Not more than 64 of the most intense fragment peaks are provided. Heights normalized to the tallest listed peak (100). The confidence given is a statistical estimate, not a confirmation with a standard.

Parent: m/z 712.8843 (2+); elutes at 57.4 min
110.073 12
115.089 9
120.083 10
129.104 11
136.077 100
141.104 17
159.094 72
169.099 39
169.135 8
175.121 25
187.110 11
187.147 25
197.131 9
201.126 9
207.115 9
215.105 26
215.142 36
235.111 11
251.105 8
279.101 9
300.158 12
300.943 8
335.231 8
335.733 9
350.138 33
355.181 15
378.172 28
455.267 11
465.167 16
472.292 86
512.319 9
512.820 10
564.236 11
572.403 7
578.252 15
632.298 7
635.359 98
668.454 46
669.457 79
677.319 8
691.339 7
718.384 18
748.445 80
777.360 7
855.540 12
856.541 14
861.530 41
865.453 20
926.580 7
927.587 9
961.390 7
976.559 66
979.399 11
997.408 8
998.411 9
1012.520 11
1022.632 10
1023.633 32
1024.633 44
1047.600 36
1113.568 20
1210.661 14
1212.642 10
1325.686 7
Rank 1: VDYADLLYPSIR - 99%
Modifications: none
Formula: C66H101N15O20
Monoisotopic mass: 1423.7347 Da
Intensity explained: 51%
Residues whose order the peaks leave open: P9-I11
Ion assignments: Imm-Y 136.077 | y1 175.121 | a2 187.110 | int. SI 201.126 | int. YA-CO 207.115 | b2 215.105 | int. YA 235.111 | int. DY-CO 251.105 | int. DY 279.101 | int. ADL 300.158 | int. DYA 350.138 | b3 378.172 | y4-NH3 455.267 | int. DYAD 465.167 | y4 472.292 | b5 564.236 | y5 635.359 | b6 677.319 | y6 748.445 | y7 861.530 | y8 976.559 | y9 1047.600 | y10 1210.661 | y11 1325.686

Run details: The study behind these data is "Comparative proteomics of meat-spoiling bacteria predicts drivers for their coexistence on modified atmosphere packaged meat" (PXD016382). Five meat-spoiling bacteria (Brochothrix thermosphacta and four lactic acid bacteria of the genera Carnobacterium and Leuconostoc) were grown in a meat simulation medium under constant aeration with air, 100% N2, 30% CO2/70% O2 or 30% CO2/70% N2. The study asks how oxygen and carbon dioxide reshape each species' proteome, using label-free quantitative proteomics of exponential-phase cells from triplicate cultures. Proteins were cut into peptides with trypsin. Fragmentation: HCD; instrument: Q Exactive HF-X.